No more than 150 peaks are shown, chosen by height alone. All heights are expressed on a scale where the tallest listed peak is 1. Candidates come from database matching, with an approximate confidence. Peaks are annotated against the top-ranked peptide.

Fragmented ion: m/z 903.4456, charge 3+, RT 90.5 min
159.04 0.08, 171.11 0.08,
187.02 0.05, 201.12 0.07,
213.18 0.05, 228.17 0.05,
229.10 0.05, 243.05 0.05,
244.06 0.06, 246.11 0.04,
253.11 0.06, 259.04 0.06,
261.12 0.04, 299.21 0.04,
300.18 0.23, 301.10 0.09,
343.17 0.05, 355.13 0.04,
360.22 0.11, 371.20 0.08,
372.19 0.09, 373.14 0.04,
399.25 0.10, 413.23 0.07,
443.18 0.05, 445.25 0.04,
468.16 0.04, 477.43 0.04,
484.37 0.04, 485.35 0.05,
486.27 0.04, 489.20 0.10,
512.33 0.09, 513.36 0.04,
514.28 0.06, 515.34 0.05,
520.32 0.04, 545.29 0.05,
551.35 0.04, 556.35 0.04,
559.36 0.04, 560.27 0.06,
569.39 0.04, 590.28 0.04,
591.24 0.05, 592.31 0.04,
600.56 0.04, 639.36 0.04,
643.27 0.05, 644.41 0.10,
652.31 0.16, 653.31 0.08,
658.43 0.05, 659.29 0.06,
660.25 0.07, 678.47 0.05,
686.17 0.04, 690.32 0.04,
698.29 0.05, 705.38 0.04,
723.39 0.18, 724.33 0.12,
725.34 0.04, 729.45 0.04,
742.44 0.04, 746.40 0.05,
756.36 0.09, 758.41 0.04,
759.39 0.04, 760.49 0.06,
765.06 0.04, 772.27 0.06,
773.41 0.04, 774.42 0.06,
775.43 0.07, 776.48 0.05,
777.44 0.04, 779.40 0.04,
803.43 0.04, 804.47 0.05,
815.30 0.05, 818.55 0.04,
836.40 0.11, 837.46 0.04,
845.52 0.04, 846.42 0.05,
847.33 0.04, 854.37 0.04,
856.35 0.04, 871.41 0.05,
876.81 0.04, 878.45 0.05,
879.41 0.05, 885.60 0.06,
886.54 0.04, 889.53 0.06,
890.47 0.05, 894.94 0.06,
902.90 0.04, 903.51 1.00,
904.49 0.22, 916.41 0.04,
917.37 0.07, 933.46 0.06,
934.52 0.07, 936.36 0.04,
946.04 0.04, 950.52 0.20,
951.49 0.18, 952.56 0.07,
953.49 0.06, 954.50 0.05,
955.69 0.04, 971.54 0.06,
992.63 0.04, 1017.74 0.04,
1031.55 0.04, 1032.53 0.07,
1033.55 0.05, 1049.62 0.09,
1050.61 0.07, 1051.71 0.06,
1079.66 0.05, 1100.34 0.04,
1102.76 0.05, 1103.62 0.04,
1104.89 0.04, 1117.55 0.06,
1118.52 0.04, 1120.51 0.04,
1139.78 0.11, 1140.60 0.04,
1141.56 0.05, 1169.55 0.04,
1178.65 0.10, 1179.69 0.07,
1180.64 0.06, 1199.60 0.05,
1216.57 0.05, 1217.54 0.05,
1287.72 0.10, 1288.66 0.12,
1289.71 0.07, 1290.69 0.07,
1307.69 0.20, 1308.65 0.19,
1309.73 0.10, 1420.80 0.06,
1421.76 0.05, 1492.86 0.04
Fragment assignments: 171.11 = b2, 228.17 = y2-H2O, 246.11 = y2, 300.18 = b3, 343.17 = y3-NH3, 360.22 = y3, 399.25 = b4, 484.37 = a5, 489.20 = y4, 512.33 = b5, 513.36 = b5 isotope, 644.41 = b13(2+), 652.31 = y5, 653.31 = y5 isotope, 705.38 = y6-H2O, 723.39 = y6, 756.36 = b15-H2O(2+) or b7-H2O, 774.42 = b7, 836.40 = y7, 837.46 = y7 isotope, 845.52 = b8, 879.41 = b17(2+), 916.41 = b9, 933.46 = y8-H2O, 934.52 = y8-NH3, 951.49 = y8, 952.56 = y8 isotope, 1031.55 = b10, 1032.53 = y9-H2O, 1050.61 = y9, 1216.57 = b12, 1217.54 = b12 isotope, 1287.72 = b13, 1308.65 = y11, 1309.73 = y11 isotope, 1492.86 = y13
Candidates, best first: {"VAEVLFDAADANAIEEVN[Deamidated]LAYENVK": "very low, 35%", "VAEVLFDAADAN[Deamidated]AIEEVNLAYENVK": "very low, 25%", "VAEVLFDAADANAIEEVNLAYENVK via the M+1 peak": "very low, 5%"}

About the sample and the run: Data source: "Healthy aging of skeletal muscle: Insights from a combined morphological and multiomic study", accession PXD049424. The sample is from Homo sapiens. Conditions of this sample: material: skeletal muscle biopsy; clinical group: healthy (no neuromuscular disorder); extract: whole tissue protein lysate, tryptic digest. The proteins had been digested by trypsin. Run on Orbitrap Fusion Lumos, fragmented with HCD. MS2 resolution: low (0.5 m/z tolerance).